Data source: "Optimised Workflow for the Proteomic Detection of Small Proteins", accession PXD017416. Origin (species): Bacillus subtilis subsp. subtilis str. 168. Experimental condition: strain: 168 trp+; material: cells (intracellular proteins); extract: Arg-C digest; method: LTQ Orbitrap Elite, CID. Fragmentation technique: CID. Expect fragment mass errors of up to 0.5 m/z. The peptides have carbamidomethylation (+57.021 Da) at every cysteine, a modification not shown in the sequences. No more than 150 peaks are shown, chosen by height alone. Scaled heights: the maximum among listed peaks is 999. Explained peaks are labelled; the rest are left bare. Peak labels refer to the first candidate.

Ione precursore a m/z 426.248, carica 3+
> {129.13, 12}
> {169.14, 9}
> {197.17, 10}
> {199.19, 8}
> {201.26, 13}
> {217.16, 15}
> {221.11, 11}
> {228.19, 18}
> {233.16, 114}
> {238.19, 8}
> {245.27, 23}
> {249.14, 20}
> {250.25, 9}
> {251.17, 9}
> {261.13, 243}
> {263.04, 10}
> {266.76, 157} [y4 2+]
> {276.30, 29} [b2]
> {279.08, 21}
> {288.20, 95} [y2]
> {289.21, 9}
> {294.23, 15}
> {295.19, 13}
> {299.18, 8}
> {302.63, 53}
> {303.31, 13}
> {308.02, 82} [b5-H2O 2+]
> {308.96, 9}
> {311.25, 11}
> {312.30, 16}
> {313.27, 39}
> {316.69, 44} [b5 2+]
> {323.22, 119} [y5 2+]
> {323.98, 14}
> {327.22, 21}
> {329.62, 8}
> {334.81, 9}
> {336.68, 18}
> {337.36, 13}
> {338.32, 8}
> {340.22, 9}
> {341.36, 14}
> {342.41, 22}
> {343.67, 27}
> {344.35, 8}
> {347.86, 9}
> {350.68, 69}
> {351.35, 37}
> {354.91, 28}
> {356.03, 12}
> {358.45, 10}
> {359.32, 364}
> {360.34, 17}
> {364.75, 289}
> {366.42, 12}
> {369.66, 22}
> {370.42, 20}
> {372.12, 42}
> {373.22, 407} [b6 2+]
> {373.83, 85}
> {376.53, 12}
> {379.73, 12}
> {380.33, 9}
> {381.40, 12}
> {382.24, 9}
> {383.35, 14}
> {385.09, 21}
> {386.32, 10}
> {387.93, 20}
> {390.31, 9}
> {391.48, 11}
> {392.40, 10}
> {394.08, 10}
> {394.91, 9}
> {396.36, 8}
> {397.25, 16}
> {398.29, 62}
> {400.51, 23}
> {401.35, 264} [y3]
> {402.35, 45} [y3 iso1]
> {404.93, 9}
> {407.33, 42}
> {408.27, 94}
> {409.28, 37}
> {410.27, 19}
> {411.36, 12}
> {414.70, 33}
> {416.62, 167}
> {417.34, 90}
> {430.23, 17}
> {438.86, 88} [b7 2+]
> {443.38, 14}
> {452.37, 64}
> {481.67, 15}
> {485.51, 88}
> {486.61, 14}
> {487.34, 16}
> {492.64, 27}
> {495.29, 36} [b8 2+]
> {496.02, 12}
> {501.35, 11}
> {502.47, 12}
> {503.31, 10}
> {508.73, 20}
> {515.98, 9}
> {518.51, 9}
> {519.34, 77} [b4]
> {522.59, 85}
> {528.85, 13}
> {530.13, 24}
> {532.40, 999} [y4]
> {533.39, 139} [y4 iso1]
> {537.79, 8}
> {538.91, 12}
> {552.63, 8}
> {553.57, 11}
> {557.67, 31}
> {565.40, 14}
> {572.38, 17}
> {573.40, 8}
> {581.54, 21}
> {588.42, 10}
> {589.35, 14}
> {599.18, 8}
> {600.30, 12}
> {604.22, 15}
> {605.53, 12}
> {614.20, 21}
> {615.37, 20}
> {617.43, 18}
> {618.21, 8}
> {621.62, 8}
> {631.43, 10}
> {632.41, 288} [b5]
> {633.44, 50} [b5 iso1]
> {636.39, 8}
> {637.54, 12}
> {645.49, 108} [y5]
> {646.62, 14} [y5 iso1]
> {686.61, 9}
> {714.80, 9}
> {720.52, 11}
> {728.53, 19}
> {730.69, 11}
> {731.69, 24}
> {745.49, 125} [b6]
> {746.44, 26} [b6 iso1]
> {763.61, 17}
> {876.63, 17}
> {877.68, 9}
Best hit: FKENLLMLIR
ID confidence: 0.90
Modifications: none
Chemical formula: C59H101N15O14S
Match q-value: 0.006
Protein match: Surfactin synthase subunit 2 (srfAB, Q04747)
Protein positions: 3537-3546
Taxon: Bacillus subtilis
Precursor neutral mass: 1275.722 Da